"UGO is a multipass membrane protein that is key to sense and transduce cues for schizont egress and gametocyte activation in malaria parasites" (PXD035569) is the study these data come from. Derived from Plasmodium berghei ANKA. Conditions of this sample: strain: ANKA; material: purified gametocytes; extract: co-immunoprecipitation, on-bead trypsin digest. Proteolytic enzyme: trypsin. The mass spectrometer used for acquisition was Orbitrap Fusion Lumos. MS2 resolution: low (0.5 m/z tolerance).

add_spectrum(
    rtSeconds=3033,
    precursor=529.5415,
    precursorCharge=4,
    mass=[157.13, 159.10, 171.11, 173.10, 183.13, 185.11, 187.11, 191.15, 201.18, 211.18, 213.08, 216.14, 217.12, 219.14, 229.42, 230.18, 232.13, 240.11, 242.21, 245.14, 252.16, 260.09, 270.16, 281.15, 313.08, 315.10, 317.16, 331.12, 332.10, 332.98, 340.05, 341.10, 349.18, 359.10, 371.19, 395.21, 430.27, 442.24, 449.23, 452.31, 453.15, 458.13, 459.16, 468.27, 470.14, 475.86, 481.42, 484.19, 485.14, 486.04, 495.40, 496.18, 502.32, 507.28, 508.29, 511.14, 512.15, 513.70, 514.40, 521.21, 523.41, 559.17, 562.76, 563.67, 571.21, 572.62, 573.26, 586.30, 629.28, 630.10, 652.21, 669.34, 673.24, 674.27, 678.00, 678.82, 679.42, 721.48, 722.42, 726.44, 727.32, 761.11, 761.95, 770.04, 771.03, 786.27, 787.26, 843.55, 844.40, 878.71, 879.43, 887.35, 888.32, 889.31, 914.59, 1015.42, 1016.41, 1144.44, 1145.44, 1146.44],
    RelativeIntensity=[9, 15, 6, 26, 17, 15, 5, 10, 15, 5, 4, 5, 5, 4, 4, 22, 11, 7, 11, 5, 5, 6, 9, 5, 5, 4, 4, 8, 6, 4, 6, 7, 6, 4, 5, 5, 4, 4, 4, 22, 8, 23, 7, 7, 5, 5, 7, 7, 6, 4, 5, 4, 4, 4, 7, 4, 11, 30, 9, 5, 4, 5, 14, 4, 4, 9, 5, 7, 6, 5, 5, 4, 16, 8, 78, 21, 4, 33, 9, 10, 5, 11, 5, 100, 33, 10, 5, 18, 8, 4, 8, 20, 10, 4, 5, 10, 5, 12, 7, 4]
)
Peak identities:
- 157.13: y1-H2O
- 173.10: a2
- 183.13: b2-H2O
- 201.18: b2
- 232.13: y2
- 260.09: a3
- 270.16: b3-H2O
- 331.12: a4
- 341.10: b4-H2O
- 359.10: b4
- 452.31: y12+++
- 458.13: y4
- 459.16: y4 isotope
- 513.70: y14+++
- 559.17: b6-H2O
- 562.76: y15+++
- 572.62: y10++
- 629.28: y11++
- 673.24: y6
- 678.00: y12++
- 721.48: y13++
- 761.11: b8 or y14-H2O++
- 770.04: y14++
- 786.27: y7
- 787.26: y7 isotope
- 843.55: y15++
- 887.35: y8
- 888.32: y8 isotope
- 1015.42: y9
- 1016.41: y9 isotope
- 1144.44: y10
- 1145.44: y10 isotope
Best match: VTSAAFPSPIEKTISKPEGR
Probability correct: 99%
Modifications: none
Molecular formula: C94H155N25O30
Monoisotopic mass: 2114.1372 Da
Explained intensity: 55%
Bond coverage: 14 of 19
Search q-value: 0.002
Observed mass: 2114.137 Da